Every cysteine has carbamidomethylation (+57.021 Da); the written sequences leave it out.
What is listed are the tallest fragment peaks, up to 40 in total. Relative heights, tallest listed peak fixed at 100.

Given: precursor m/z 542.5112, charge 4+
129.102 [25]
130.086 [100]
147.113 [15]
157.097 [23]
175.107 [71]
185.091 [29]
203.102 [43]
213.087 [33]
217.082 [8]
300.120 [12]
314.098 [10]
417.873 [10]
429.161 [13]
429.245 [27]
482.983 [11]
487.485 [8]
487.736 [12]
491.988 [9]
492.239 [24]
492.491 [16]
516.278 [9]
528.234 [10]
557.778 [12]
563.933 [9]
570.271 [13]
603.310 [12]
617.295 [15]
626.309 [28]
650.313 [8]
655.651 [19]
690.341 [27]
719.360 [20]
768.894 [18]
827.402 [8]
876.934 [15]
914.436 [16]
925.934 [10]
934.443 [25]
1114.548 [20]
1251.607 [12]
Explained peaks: y1 +K = 147.11, y4 +PGQ = 429.25, y5 +S = 516.28, y6 +S = 603.31, y7 +S = 690.34, y8 +H = 827.40, y9 +S = 914.44, y11 +SI = 1114.55, y11++ = 557.78, y12 +H = 1251.61, y12++ = 626.31, y12+++ = 417.87, y14++ +SV = 719.36, y15++ +V = 768.89, y17++ +SE = 876.93, y18++ +D = 934.44, y19+++ +P = 655.65, y19++++ = 491.99, b2 +TT = 203.10, y1-H2O = 129.10, y1-NH3 = 130.09, y12-H2O++ = 617.30, y18-NH3++ = 925.93, b2-H2O = 185.09, a2 = 175.11, internal PD = 213.09, internal SE = 217.08, internal PDS = 300.12, internal PDSE = 429.16, internal PDSEV = 528.23
Possible peptides:
  TTPDSEVSVHSISHSSSPGQK (firm, 99%)
Modified residues: none | Calculated monoisotopic mass: 2166.0189 Da | Error: -1.5 ppm | From protein: TATA element modulatory factor (LOC113498367, A0A7E5W0R4) | Location: 208-228 | Protein's organism: Trichoplusia ni | Precursor neutral mass: 2166.016 Da

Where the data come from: The sample derives from Trichoplusia ni. Experimental condition: strain: High Five cells; material: purified recombinant human UBR4/KCMF1/CALM1 complex with copurified insect proteins; extract: HisTrap affinity and size-exclusion purification. The peptides result from digestion with trypsin. MS2 spectra: HCD, acquired on Orbitrap Exploris 480.